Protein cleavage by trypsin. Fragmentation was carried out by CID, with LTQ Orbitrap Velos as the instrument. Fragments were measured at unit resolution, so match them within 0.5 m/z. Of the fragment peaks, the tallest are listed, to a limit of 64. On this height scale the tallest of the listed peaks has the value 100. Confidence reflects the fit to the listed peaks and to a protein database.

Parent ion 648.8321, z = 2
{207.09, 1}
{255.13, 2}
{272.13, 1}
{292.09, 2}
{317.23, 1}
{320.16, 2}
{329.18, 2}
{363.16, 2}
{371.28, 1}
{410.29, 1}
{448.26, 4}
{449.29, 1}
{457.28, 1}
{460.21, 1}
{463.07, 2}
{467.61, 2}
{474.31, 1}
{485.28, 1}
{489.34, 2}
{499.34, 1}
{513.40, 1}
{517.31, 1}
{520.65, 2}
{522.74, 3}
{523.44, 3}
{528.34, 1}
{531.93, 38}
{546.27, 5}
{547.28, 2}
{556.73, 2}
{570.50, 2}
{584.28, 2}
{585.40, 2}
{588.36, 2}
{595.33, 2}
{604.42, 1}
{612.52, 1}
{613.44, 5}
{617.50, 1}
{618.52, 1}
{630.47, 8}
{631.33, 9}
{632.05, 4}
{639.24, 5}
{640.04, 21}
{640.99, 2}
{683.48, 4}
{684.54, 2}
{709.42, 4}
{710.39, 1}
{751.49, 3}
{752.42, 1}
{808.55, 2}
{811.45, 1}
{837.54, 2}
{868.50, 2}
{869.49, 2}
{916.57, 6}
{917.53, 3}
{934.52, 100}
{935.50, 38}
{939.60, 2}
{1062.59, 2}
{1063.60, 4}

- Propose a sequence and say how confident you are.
  AYKPQYGPGTSK
Match probability: 99%
Other contenders: nothing close

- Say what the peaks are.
  - 489.34: y5
- 531.93: y10++
- 546.27: y6
- 547.28: y6 isotope
- 570.50: b5-H2O
- 588.36: b5
- 613.44: y11++
- 640.04: parent-H2O++
- 709.42: y7
- 710.39: y7 isotope
- 751.49: b6
- 752.42: b6 isotope
- 837.54: y8
- 916.57: y9-H2O
- 934.52: y9
- 935.50: y9 isotope
- 1062.59: y10
- 1063.60: b10

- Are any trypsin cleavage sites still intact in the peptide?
  None present.

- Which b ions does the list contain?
  b5, b6 and b10.

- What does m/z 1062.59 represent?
  The signal at m/z 1062.59 is annotated y10: the last 10 residues (KPQYGPGTSK), charge 1+.

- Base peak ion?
  m/z 934.52: y9, the last 9 residues (PQYGPGTSK), charge 1+.